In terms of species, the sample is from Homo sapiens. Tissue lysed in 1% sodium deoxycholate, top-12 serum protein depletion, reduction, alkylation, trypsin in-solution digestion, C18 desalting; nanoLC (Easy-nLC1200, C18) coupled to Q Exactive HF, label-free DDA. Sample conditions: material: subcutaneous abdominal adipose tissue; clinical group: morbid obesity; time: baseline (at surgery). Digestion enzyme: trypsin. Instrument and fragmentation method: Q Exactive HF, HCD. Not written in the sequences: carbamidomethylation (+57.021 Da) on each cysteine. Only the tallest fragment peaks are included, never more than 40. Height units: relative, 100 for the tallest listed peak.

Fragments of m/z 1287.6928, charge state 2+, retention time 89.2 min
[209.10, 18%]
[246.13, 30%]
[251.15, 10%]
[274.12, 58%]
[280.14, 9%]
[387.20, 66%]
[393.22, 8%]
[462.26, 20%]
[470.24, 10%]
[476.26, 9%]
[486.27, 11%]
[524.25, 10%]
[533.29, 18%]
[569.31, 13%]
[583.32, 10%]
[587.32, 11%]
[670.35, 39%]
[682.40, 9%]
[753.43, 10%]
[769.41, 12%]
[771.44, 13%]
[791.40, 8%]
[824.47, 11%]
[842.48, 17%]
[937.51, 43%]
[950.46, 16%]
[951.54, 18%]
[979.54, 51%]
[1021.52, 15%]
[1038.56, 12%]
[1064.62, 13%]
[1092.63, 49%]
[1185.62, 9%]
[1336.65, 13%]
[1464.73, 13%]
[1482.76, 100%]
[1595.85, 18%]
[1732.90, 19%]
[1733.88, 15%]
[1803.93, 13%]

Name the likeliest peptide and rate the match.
{"CLLVTLAAHLPAEFTPAVHASLDK": "99%"}

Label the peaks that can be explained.
209.10 = int(AH), 246.13 = a2+, 251.15 = int(HL), 274.12 = b2+, 280.14 = int(AAH), 387.20 = b3+, 393.22 = int(LAAH), 462.26 = y4+, 476.26 = int(PAVHA), 486.27 = b4+, 533.29 = y5+, 569.31 = b5-H2O+, 587.32 = b5+, 670.35 = y6+, 682.40 = b6-H2O+, 753.43 = b7-H2O+, 769.41 = y7+, 771.44 = b7+, 824.47 = b8-H2O+, 842.48 = b8+, 937.51 = y9+, 951.54 = a9+, 979.54 = b9+, 1021.52 = y10-NH3+, 1038.56 = y10+, 1092.63 = b10+, 1185.62 = y11+, 1464.73 = y14-H2O+, 1482.76 = y14+, 1595.85 = y15+, 1732.90 = y16+, 1803.93 = y17+

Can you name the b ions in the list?
b2, b3, b4, b5, b7, b8, b9 and b10.

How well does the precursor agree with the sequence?
The expected m/z is 1287.6911, making the error +1.3 ppm.

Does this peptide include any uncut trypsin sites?
Zero.

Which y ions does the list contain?
y4, y5, y6, y7, y9, y10, y11, y14, y15, y16 and y17.